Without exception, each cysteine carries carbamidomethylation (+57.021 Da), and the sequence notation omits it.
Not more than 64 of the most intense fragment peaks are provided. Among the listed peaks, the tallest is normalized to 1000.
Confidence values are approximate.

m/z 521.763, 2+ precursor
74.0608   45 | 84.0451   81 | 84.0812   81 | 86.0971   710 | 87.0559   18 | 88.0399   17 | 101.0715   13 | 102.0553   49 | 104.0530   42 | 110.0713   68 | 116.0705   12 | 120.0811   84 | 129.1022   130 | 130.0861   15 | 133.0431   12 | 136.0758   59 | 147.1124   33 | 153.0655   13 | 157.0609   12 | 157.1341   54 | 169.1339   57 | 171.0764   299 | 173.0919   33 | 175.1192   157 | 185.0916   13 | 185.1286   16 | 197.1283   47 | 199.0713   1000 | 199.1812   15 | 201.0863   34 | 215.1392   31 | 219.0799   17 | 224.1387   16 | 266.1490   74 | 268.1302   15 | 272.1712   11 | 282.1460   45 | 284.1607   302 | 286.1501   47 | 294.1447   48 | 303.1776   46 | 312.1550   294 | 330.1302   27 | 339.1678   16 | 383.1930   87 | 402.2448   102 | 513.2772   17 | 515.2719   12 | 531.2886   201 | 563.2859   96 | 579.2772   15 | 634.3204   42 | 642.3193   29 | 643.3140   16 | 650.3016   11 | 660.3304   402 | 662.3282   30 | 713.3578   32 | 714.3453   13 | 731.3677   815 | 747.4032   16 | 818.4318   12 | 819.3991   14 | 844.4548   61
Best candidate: [Delta:H(2)C(2)]-DGLAEEVQR
Confidence in the match: 0.85
Modifications: an acetaldehyde adduct on the N-terminus
Theoretical neutral mass: 1041.5091 Da
Bonds covered: 7 of 8
Observed mass: 1041.511 Da
Stretches of unproven order: D1-G2
Peak labels: 175.1192 = y1, 303.1776 = y2, 402.2448 = y3, 531.2886 = y4, 266.1490 = y4²⁺, 660.3304 = y5, 731.3677 = y6, 844.4548 = y7, 199.0713 = b2, 312.1550 = b3, 383.1930 = b4, 286.1501 = y2-NH3, 513.2772 = y4-H2O, 642.3193 = y5-H2O, 713.3578 = y6-H2O, 714.3453 = y6-NH3, 294.1447 = b3-H2O, 171.0764 = a2, 284.1607 = a3, 157.1341 = LA-CO internal, 173.0919 = AE-CO internal, 185.1286 = LA internal, 201.0863 = AE internal, 330.1302 = AEE internal, 84.0451 = E-H2O immonium, 86.0971 = L/I immonium, 88.0399 = D immonium, 101.0715 = Q immonium, 102.0553 = E immonium

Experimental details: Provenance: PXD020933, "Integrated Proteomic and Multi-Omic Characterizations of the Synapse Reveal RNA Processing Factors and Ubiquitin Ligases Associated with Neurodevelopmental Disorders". The study's record names Homo sapiens and Mus musculus. Recorded for this sample: strain: hiPSC-derived induced neurons; material: induced neurons; time: 3 weeks; extract: postsynaptic density fraction. The digesting enzyme was trypsin. MS/MS on Q Exactive, fragmentation by HCD.